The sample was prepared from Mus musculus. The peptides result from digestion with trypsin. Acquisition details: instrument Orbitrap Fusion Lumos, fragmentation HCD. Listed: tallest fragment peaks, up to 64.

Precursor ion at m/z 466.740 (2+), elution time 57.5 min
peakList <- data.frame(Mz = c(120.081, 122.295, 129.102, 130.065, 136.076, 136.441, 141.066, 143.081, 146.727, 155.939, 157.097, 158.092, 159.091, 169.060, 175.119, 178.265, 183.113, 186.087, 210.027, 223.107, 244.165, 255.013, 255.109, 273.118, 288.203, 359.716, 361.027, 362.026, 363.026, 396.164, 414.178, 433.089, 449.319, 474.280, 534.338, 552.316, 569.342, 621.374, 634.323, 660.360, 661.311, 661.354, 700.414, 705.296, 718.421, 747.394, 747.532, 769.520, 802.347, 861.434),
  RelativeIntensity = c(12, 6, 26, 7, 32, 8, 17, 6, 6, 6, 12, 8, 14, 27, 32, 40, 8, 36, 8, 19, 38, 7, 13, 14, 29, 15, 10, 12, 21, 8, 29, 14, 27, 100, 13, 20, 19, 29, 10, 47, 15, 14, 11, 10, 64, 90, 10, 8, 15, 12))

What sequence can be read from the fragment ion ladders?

The precursor's neutral mass is 931.465 Da, given m/z 466.740 and charge 2+.

Reading from the C-terminal end, the y series starts at water plus a proton (19.018):
y1 175.119: +156.101 = R
y2 288.203: +113.084 = L/I
y3 474.280: +186.077 = W
y4 660.360: +186.080 = W
y5 747.394: +87.034 = S
y6 861.434: +114.040 = N
Last y -> MH+ (whole peptide): 71.04 = A

b fragments, read from the N-terminus, starting with one proton (1.007):
b2 186.087: +185.080 = a gap that could be A + N, or G + Q
b3 273.118: +87.031 = S

The peptide assignment is ANSWWLR, for which the calculated mass is 931.466 Da. Telling L from I takes more than these masses.

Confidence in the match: high
What each peak is:
m/z 474.280: y3
m/z 747.394: y5
m/z 660.360: y4
m/z 186.087: b2
m/z 175.119: y1
m/z 288.203: y2
m/z 169.060: b2-NH3
m/z 159.091: immonium W
m/z 273.118: b3
m/z 255.109: b3-H2O
m/z 861.434: y6
m/z 158.092: a2
Probable co-eluting peptide: KQVVNIPSFIVR (3+, m/z 467.29): y4 534.338, b5 569.342, y5 621.374, y6 718.421